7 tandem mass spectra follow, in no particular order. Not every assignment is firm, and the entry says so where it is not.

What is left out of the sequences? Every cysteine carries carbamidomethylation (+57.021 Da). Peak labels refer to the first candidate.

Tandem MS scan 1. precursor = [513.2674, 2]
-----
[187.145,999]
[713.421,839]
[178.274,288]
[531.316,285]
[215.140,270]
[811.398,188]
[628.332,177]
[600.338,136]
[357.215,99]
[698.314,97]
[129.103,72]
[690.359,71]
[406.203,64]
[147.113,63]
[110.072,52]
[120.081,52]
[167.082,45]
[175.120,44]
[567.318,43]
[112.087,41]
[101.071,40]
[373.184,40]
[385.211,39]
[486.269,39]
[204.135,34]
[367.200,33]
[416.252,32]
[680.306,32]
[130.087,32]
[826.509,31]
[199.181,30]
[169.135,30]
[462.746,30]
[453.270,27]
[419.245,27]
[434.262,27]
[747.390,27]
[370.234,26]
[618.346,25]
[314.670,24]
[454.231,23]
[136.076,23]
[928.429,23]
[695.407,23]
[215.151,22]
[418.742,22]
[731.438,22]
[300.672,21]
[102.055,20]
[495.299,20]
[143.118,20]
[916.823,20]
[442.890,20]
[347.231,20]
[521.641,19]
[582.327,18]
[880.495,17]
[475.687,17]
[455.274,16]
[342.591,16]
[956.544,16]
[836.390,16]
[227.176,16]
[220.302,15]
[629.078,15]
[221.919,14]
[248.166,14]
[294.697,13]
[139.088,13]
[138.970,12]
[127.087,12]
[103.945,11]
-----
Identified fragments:
y(1) +K: 147.113
y(3) +SI: 347.231
y(4) +S: 434.262
y(5) +P: 531.316
y(6) +S(+79.97): 698.314
y(7) +L: 811.398
y(7)^2+: 406.203
y(8)^2+ +L: 462.746
b(2) +TL: 215.140
y(1)-H2O: 129.103
y(1)-NH3: 130.087
y(4)-H2O: 416.252
y(6)-H3PO4: 600.338
y(6)-H2O: 680.306
y(6)-H3PO4^2+: 300.672
y(7)-H3PO4: 713.421
y(7)-H3PO4^2+: 357.215
y(8)-H3PO4: 826.509
y(8)-NH3^2+: 454.231
a(2): 187.145
internal LL-CO: 199.181
internal LL: 227.176
internal PSSI: 385.211
Likeliest peptide: TLLS(+79.97)PSSIK
Certainty: 0.99
Modified residues: phosphorylation on S4; Share of listed intensity explained: 67%

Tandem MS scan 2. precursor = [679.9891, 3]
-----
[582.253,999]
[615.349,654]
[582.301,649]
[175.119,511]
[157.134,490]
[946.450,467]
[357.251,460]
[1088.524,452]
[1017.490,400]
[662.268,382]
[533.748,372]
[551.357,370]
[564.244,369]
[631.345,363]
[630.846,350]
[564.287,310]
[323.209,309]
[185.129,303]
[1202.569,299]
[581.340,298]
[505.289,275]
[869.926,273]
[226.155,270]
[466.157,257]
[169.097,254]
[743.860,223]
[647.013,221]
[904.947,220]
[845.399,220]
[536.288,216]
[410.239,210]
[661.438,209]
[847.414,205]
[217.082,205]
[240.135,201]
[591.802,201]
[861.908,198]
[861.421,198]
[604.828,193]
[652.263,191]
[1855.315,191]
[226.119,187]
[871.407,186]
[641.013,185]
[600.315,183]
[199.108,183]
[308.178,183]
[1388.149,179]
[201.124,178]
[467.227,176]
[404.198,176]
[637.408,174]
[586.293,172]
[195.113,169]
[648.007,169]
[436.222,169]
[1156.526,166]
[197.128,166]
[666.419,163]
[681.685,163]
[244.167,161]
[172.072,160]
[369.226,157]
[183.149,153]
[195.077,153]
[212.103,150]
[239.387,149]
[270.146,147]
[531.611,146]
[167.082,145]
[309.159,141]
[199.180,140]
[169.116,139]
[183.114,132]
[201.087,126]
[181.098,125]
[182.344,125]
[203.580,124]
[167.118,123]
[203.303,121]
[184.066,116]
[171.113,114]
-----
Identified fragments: no ion series assigned
Likeliest peptide: no reliable match

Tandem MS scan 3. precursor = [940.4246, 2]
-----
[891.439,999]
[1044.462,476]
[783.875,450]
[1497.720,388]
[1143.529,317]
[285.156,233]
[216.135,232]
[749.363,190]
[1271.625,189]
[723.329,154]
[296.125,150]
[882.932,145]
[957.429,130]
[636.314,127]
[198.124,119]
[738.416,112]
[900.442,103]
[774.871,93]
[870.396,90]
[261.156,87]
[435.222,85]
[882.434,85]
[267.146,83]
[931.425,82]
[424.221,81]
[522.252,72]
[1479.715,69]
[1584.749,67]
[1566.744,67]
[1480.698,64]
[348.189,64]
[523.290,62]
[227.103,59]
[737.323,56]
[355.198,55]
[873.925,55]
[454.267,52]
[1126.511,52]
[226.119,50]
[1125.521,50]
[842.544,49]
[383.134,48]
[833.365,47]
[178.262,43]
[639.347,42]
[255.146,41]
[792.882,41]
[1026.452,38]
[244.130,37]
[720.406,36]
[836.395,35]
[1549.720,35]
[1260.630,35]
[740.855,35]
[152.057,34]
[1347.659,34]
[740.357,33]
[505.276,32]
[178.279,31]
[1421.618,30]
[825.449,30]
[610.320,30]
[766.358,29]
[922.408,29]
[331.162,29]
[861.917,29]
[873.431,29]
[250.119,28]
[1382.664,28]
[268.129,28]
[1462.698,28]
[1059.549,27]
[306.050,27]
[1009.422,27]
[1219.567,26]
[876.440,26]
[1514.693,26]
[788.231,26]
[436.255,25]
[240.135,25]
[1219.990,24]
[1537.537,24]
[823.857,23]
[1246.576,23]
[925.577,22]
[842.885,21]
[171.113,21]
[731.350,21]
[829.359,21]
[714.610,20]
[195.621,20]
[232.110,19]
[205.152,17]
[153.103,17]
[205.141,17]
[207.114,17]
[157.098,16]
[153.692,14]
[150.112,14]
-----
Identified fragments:
y(2) +NK: 261.156
y(3) +S: 348.189
y(4) +S: 435.222
y(5) +S: 522.252
y(7) +SN: 723.329
y(8) +F: 870.396
y(9) +S: 957.429
y(10) +S: 1044.462
y(11) +V: 1143.529
y(12) +K: 1271.625
y(14) +PE: 1497.720
y(14)^2+: 749.363
b(2) +SK: 216.135
b(3) +S(+79.97): 383.134
b(6) +PEK: 737.323
b(7) +V: 836.395
y(2)-NH3: 244.130
y(3)-NH3: 331.162
y(10)-H2O: 1026.452
y(11)-H2O: 1125.521
y(11)-NH3: 1126.511
y(13)-H2O: 1382.664
y(14)-H2O: 1479.715
y(14)-NH3: 1480.698
y(14)-H2O^2+: 740.357
y(14)-NH3^2+: 740.855
y(15)-H3PO4: 1566.744
y(15)-H3PO4^2+: 783.875
y(15)-H2O^2+: 823.857
b(2)-H2O: 198.124
b(3)-H3PO4: 285.156
b(6)-H3PO4: 639.347
b(7)-H3PO4: 738.416
b(8)-H3PO4: 825.449
b(10)-H3PO4: 1059.549
b(12)-H3PO4: 1260.630
b(13)-H3PO4: 1347.659
precursor-H3PO4^2+: 891.439
precursor-H2O^2+: 931.425
internal PE: 227.103
internal PEK: 355.198
internal PEKV: 454.267
Likeliest peptide: SKS(+79.97)PEKVSSFSNSSSNK
Certainty: 0.90
Other candidates: S(+79.97)KSPEKVSSFSNSSSNK - 0.10
The fragments leave the site open.
Modified residues: phosphorylation on S3; Share of listed intensity explained: 70%

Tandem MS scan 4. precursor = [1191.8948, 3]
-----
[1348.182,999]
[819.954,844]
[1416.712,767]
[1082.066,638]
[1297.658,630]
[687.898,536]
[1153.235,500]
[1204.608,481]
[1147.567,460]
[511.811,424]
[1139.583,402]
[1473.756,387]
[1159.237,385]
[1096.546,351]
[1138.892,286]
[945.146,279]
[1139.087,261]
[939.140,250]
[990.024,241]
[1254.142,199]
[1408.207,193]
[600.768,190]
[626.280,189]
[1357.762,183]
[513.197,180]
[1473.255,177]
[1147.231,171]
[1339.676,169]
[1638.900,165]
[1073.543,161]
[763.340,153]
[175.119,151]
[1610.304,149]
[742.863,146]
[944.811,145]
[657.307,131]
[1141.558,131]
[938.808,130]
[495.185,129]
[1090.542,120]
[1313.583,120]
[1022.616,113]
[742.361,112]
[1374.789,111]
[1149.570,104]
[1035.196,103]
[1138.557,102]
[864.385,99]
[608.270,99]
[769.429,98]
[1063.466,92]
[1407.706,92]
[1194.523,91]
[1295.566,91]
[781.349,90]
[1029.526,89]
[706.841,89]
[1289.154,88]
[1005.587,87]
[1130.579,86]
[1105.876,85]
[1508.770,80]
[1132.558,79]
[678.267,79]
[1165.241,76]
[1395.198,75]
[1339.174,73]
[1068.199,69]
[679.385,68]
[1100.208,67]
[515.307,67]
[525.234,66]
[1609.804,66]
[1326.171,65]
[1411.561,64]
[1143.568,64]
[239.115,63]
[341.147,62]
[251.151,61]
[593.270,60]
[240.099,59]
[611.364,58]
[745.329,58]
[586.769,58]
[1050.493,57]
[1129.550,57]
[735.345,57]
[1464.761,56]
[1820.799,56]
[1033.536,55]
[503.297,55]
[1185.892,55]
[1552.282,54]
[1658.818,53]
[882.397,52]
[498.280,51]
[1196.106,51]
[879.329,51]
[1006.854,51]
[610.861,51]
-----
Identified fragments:
y(1) +R: 175.119
y(4) +PSR: 515.307
y(9): 1022.616
y(9)^2+: 511.811
y(11)^2+ +PT: 610.861
y(13) +PG: 1374.789
y(13)^2+: 687.898
y(14)^2+ +Y: 769.429
y(15) +T: 1638.900
y(15)^2+: 819.954
y(18)^2+ +PQD: 990.024
y(19)^2+ +S: 1033.536
y(20)^2+ +P: 1082.066
y(21)^2+ +N: 1139.087
y(22)^2+ +M: 1204.608
y(23)^2+ +V: 1254.142
y(24)^2+ +S: 1297.658
y(25)^2+ +T: 1348.182
y(26)^2+ +H: 1416.712
y(27)^2+ +L: 1473.255
y(28)^2+ +A: 1508.770
y(29)^2+ +S: 1552.282
y(30)^2+ +D: 1609.804
b(8): 879.329
b(13): 1411.561
y(4)-NH3: 498.280
y(5)-NH3: 611.364
y(9)-NH3: 1005.587
y(9)-NH3^2+: 503.297
y(13)-NH3: 1357.762
y(13)-NH3^2+: 679.385
y(20)-NH3^2+: 1073.543
y(21)-NH3^2+: 1130.579
y(22)-NH3^2+: 1196.106
y(24)-NH3^2+: 1289.154
y(25)-H2O^2+: 1339.174
y(25)-NH3^2+: 1339.676
y(26)-H2O^2+: 1407.706
y(26)-NH3^2+: 1408.207
b(8)-H3PO4: 781.349
b(9)-H3PO4: 882.397
b(13)-H3PO4: 1313.583
precursor-H3PO4^3+: 1159.237
precursor-H2O^3+: 1185.892
internal HT: 239.115
internal LH: 251.151
internal PQD: 341.147
internal PSPQD: 525.234
internal PSPQDT: 626.280
y(21)^2+ isotope: 1139.583
y(27)^2+ isotope: 1473.756
y(30)^2+ isotope: 1610.304
Likeliest peptide: T(+79.97)SSDSALHTSVMNPSPQDTYPGPTPPSILPSRR
Certainty: 0.45
Other candidates: TS(+79.97)SDSALHTSVMNPSPQDTYPGPTPPSILPSRR - 0.30; TSS(+79.97)DSALHTSVMNPSPQDTYPGPTPPSILPSRR - 0.20
The fragments leave the site open.

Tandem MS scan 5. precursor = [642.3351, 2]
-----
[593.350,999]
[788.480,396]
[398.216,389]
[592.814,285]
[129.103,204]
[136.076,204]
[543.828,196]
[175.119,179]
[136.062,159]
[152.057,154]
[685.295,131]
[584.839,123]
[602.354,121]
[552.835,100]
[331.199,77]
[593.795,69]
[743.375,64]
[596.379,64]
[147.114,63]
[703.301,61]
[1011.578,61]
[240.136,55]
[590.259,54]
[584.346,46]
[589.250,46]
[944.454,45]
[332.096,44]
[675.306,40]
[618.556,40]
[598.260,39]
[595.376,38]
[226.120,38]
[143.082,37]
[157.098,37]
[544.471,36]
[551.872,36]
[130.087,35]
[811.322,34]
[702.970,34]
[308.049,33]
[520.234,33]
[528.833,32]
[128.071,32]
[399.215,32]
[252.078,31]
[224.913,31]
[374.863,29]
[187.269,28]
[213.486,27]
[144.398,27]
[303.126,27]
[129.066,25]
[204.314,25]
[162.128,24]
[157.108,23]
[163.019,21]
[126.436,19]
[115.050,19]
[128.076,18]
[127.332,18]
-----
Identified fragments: no ion series assigned
Likeliest peptide: no peptide assigned

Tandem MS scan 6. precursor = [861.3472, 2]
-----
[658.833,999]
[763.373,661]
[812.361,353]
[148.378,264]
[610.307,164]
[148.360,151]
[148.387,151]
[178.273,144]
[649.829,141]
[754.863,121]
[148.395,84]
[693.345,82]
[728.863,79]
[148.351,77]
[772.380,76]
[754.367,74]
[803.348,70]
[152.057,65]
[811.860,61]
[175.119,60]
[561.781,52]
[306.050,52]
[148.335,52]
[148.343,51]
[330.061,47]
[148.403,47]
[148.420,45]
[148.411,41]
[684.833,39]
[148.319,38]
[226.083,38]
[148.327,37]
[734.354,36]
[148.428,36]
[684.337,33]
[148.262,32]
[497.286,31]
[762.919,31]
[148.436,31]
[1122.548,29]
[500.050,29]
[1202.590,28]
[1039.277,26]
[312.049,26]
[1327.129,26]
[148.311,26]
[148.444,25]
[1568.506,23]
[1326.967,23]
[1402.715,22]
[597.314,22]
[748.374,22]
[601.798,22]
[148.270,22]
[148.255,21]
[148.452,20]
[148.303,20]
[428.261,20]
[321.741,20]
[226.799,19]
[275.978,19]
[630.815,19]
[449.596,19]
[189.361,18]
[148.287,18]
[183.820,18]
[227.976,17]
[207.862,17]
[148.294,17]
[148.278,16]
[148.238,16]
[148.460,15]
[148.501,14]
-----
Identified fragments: no ion series assigned
Likeliest peptide: no peptide assigned

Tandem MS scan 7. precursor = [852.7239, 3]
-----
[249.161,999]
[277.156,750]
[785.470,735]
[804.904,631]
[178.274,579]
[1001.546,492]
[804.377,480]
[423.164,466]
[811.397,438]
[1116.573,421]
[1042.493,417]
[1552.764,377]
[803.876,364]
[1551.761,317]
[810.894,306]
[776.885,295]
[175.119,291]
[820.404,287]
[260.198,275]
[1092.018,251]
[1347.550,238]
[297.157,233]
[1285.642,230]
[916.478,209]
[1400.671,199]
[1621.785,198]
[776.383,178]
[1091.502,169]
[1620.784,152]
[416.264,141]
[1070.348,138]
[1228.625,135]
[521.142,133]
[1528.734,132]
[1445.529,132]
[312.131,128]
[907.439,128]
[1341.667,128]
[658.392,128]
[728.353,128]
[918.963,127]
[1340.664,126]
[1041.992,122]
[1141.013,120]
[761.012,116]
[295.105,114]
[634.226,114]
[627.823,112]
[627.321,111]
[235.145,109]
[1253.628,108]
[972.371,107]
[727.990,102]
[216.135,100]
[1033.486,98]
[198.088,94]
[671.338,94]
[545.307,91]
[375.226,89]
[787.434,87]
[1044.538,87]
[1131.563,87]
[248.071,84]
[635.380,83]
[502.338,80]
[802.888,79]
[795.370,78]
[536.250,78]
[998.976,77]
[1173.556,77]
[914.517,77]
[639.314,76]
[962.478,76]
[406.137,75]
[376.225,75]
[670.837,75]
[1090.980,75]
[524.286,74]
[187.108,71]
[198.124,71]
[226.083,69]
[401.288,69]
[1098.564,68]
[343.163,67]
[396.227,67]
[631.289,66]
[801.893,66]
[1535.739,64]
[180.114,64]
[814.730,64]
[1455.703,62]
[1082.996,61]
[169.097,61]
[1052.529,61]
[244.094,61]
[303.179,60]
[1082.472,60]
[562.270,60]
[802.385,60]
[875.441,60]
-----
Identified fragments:
y(1) +R: 175.119
y(3) +LL: 401.288
y(4) +T: 502.338
y(6) +PW: 785.470
y(7) +E: 914.517
y(8) +S: 1001.546
y(9) +D: 1116.573
y(10) +H: 1253.628
y(10)^2+: 627.321
y(11) +S: 1340.664
y(11)^2+: 670.837
y(13) +PN: 1551.761
y(13)^2+: 776.383
y(18)^2+: 1090.980
b(2) +LY: 277.156
b(3) +V: 376.225
y(9)-H2O: 1098.564
y(14)-H3PO4: 1620.784
y(14)-H3PO4^2+: 810.894
y(18)-H3PO4^2+: 1041.992
y(18)-NH3^2+: 1082.472
b(7)-H2O: 820.404
b(8)-H3PO4: 907.439
a(2): 249.161
y(10)^2+ isotope: 627.823
y(11)^2+ isotope: 671.338
y(13)^2+ isotope: 776.885
y(14)-H3PO4^2+ isotope: 811.397
y(11) isotope: 1341.667
y(13) isotope: 1552.764
y(14)-H3PO4 isotope: 1621.785
Likeliest peptide: LYVSCSKS(+79.97)PNSHDSEPWTLLR
Certainty: 0.95
Modified residues: phosphorylation on S8; Share of listed intensity explained: 45%

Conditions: Organisms in this study: Saccharomyces cerevisiae and Homo sapiens. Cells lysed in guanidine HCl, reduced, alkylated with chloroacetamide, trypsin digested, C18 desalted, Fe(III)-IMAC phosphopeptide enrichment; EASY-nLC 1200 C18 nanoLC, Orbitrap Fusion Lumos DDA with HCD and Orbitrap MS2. MS instrument: Orbitrap Fusion Lumos.